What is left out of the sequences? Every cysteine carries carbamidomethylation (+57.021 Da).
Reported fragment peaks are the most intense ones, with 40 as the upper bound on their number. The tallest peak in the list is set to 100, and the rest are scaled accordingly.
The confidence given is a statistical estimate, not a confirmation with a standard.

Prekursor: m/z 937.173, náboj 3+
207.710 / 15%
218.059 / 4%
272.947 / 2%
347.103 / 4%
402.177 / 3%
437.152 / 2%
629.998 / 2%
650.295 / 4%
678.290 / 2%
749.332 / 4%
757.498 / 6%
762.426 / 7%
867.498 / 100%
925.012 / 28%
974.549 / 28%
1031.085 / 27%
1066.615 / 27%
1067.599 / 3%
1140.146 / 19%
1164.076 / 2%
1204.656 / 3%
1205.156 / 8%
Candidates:
- ALGCEFALVDPLPTAERPDALLTALR, 90%
Mods: only the fixed ones
Molecular formula: C125H205N33O38S
Backbone bonds with an ion: 9 of 25
From protein: Hydrolase (RAM_44560, A0A9R0UDR1)
Neutral mass: 2808.497 Da
Residues whose order the peaks leave open: A1-C4, P11-L12, P13-D19, A20-R26
Labelled peaks:
218.06: int(GC)
347.10: int(GCE)
402.18: b4
437.15: int(CEF)
650.30: a6
678.29: b6
749.33: b7
757.50: y7
762.43: y14^2
867.50: y16^2
925.01: y17^2
974.55: y18^2
1031.09: y19^2
1066.62: y20^2
1140.15: y21^2
1204.66: y22^2
1205.16: y22^2+i

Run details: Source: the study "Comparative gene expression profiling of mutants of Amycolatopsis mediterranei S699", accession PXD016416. The specimen is from Amycolatopsis mediterranei S699. Conditions of this sample: material: cells. Digested with trypsin. Acquired on Q Exactive.